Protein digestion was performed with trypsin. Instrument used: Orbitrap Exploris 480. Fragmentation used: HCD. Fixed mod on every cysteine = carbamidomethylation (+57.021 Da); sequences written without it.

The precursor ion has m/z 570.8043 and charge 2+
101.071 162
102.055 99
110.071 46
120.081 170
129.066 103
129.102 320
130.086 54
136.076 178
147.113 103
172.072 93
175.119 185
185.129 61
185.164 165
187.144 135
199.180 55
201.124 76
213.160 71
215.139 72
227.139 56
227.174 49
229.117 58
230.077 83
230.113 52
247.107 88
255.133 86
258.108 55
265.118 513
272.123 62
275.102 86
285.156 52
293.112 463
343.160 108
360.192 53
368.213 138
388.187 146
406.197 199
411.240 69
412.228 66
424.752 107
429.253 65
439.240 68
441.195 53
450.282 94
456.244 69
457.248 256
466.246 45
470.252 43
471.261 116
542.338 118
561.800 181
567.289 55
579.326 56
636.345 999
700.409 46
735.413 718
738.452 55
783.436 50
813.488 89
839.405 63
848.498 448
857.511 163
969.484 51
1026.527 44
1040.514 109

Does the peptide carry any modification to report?
No reportable modification.

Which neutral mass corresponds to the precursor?
(m/z − 1.00728) × 2 = 1139.594 Da.

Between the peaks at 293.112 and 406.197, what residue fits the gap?
Between the peaks lies a gap of 113.085, matching leucine or isoleucine (L/I), for which the residue mass is 113.084.

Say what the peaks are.
  102.055 a1
  120.081 imm F
  136.076 imm Y
  175.119 y1
  185.164 int(LV-CO)
  213.160 int(LV)
  265.118 a2
  275.102 b2-H2O
  293.112 b2
  368.213 y6^2
  388.187 b3-H2O
  406.197 b3
  424.752 y7^2
  450.282 y3
  561.800 precursor-H2O^2
  579.326 y4
  636.345 y5
  735.413 y6
  848.498 y7

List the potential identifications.
EYLVGEFKR (almost certain)

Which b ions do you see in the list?
b2 and b3.

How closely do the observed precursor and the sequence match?
Since the calculated m/z is 570.8060, the error works out to -3.0 ppm.